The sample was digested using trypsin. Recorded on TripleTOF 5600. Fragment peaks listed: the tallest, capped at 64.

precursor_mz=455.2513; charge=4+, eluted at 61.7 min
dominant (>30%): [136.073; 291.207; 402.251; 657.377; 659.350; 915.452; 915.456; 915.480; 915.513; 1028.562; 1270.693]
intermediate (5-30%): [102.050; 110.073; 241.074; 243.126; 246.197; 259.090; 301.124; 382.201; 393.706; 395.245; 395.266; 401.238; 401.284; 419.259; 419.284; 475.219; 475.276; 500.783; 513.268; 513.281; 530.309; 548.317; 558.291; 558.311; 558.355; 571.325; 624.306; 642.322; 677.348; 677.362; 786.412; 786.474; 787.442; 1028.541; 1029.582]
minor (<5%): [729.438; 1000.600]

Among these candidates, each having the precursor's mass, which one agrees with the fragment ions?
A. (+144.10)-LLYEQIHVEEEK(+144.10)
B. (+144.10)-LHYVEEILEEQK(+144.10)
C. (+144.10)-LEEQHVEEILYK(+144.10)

B, sequence (+144.10)-LHYVEEILEEQK(+144.10). Match counts for b and y ions: 0 for A, 10 for B and 0 for C.

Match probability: 99%
Fragment ions: imm(H) at 110.07; imm(Y) at 136.07; b2 at 395.25; y2-NH3 at 402.25; y3-H2O at 530.31; y3 at 548.32; b3 at 558.31; b8++ at 571.33; b4 at 657.38; y4-H2O at 659.35; y4 at 677.36; b5 at 786.41; b6 at 915.48; b7 at 1028.56; b9 at 1270.69